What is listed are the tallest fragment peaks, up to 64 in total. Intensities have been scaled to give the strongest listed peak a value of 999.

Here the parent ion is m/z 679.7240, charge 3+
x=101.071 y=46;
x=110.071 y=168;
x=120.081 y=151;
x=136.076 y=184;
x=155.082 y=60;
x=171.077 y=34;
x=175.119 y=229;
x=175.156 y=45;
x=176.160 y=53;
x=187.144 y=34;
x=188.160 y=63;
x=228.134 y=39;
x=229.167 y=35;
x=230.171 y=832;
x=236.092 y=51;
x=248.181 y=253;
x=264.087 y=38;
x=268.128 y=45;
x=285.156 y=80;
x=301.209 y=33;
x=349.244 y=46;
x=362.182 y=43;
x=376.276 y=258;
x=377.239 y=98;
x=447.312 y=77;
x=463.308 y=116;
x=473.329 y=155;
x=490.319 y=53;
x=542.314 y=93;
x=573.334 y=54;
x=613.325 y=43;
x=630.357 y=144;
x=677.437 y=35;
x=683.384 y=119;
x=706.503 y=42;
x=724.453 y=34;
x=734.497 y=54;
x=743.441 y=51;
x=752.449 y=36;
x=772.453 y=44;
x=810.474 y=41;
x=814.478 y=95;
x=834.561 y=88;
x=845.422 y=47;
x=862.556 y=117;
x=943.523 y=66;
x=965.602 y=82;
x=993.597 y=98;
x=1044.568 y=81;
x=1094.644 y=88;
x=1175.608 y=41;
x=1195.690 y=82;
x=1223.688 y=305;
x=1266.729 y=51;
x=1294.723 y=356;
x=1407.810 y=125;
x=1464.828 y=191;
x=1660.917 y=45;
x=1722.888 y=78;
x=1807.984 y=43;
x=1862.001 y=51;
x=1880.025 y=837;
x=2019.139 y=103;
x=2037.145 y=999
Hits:
1. (tmt)-FK(tmt)QMTEAIGPSTIR	very strong
Mods: a TMT 6/10/11-plex tag on the N-terminus and a TMT 6/10/11-plex tag on K2 | Error: +0.4 ppm | Matched intensity: 57% | Cleavages seen: 10 of 13 | Protein match: Major vault protein (MVP, Q14764) | Residues: 795-808
Assigned peaks:
x=101.071 y=46 [Imm-Q];
x=110.071 y=168 [unassigned];
x=120.081 y=151 [Imm-F];
x=136.076 y=184 [unassigned];
x=155.082 y=60 [unassigned];
x=171.077 y=34 [unassigned];
x=175.119 y=229 [y1+];
x=175.156 y=45 [unassigned];
x=176.160 y=53 [unassigned];
x=187.144 y=34 [unassigned];
x=188.160 y=63 [unassigned];
x=228.134 y=39 [unassigned];
x=229.167 y=35 [unassigned];
x=230.171 y=832 [cleaved tag];
x=236.092 y=51 [unassigned];
x=248.181 y=253 [unassigned];
x=264.087 y=38 [unassigned];
x=268.128 y=45 [unassigned];
x=285.156 y=80 [unassigned];
x=301.209 y=33 [unassigned];
x=349.244 y=46 [a1+];
x=362.182 y=43 [unassigned];
x=376.276 y=258 [unassigned];
x=377.239 y=98 [b1+];
x=447.312 y=77 [unassigned];
x=463.308 y=116 [unassigned];
x=473.329 y=155 [unassigned];
x=490.319 y=53 [unassigned];
x=542.314 y=93 [unassigned];
x=573.334 y=54 [y5+];
x=613.325 y=43 [y6-NH3+];
x=630.357 y=144 [y6+];
x=677.437 y=35 [unassigned];
x=683.384 y=119 [unassigned];
x=706.503 y=42 [a2+];
x=724.453 y=34 [unassigned];
x=734.497 y=54 [b2+];
x=743.441 y=51 [y7+];
x=752.449 y=36 [unassigned];
x=772.453 y=44 [unassigned];
x=810.474 y=41 [unassigned];
x=814.478 y=95 [y8+];
x=834.561 y=88 [a3+];
x=845.422 y=47 [unassigned];
x=862.556 y=117 [b3+];
x=943.523 y=66 [y9+];
x=965.602 y=82 [a4+];
x=993.597 y=98 [b4+];
x=1044.568 y=81 [y10+];
x=1094.644 y=88 [b5+];
x=1175.608 y=41 [y11+];
x=1195.690 y=82 [a6+];
x=1223.688 y=305 [b6+];
x=1266.729 y=51 [a7+];
x=1294.723 y=356 [b7+];
x=1407.810 y=125 [b8+];
x=1464.828 y=191 [b9+];
x=1660.917 y=45 [y13+];
x=1722.888 y=78 [unassigned];
x=1807.984 y=43 [unassigned];
x=1862.001 y=51 [unassigned];
x=1880.025 y=837 [unassigned];
x=2019.139 y=103 [unassigned];
x=2037.145 y=999 [precursor+]

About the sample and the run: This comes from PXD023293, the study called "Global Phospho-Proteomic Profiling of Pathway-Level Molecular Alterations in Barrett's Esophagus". The biological material was derived from Homo sapiens. Conditions of this sample: material: esophageal biopsy; multiplexed: Barrett's esophagus, paired adjacent normal and non-Barrett's control biopsies. The proteins were cleaved with trypsin. Instrument = Q Exactive HF-X. Multiply charged fragments may be listed at their singly charged m/z, since the data were charge-deconvoluted.